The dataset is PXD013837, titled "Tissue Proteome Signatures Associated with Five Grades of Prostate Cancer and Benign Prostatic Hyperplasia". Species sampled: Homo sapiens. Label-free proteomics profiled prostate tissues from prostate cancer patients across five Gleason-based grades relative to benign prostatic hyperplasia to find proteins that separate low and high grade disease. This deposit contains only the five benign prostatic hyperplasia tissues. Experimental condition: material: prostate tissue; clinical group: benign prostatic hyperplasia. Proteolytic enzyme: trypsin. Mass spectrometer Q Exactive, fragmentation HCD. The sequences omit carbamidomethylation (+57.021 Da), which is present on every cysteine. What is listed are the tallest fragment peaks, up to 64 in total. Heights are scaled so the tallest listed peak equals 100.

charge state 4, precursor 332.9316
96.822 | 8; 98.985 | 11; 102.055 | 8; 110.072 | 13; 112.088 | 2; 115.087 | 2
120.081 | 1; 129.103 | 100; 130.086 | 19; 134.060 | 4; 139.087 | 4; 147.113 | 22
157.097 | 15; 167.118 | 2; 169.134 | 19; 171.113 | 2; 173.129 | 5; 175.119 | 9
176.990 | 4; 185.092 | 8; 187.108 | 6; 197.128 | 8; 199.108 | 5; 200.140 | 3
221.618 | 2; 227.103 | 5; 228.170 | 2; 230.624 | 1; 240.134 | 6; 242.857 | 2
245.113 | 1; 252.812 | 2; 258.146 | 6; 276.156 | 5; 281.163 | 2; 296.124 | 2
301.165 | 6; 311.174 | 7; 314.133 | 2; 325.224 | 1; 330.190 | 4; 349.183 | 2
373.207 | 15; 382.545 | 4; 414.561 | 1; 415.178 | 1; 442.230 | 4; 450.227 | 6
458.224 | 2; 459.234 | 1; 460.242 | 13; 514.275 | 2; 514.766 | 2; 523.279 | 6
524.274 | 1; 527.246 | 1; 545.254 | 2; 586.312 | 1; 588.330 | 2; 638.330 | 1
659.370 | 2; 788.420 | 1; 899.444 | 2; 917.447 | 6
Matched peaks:
147.11 y1 +K
276.16 y2 +E
373.21 y3 +P
187.11 y3++
460.24 y4 +S
230.62 y4++
588.33 y5 +K
659.37 y6 +A
330.19 y6++
788.42 y7 +E
917.45 y8 +E
459.23 y8++
523.28 y9++ +K
349.18 y9+++
414.56 y11+++ +PV
311.17 y11++++
185.09 b2 +SP
129.10 y1-H2O
130.09 y1-NH3
258.15 y2-H2O
442.23 y4-H2O
221.62 y4-H2O++
899.44 y8-H2O
450.23 y8-H2O++
514.28 y9-H2O++
514.77 y9-NH3++
524.27 b5-NH3
157.10 a2
296.12 internal SPE-H2O
314.13 internal SPE
325.22 internal PVK
458.22 internal KEEA
102.06 immonium E
Proposed peptide: SPVKEEAKSPEK (confidence 99%)
Modified residues: none
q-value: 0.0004
Protein's organism: Homo sapiens
Neutral mass: 1327.697 Da
Order taken from the database: none